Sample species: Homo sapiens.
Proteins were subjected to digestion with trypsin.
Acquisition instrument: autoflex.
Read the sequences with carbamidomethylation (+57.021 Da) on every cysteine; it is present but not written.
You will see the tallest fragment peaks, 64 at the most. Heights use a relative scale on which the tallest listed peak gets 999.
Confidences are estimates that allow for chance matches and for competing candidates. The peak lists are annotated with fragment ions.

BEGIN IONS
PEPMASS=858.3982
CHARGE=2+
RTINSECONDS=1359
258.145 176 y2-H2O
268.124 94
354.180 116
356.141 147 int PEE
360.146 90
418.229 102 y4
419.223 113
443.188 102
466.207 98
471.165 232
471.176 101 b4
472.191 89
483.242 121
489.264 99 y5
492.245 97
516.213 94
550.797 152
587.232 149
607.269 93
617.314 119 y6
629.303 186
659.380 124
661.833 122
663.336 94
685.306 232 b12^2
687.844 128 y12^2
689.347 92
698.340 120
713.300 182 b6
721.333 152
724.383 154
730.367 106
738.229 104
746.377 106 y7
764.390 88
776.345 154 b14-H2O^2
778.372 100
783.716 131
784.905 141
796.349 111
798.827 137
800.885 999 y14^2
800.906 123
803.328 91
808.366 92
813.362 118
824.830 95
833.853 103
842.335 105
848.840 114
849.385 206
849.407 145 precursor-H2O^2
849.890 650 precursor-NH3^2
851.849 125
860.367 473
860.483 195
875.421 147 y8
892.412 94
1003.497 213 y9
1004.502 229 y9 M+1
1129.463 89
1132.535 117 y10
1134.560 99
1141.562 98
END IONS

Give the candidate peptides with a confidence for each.
* DPEEIEKEEQAAAEK 0.99

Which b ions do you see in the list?
b4, b6 and b12.

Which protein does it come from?
Small ribosomal subunit protein uS2B (RPSA2, A0A8I5KQE6), residues 206 to 220; number of other genes with the same peptide: 1.

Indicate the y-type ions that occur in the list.
y4, y5, y6, y7, y8, y9, y10, y12 and y14.

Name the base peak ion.
The ion y14^2 gives the peak at m/z 800.885; it corresponds to the last 14 residues (PEEIEKEEQAAAEK), charge 2+.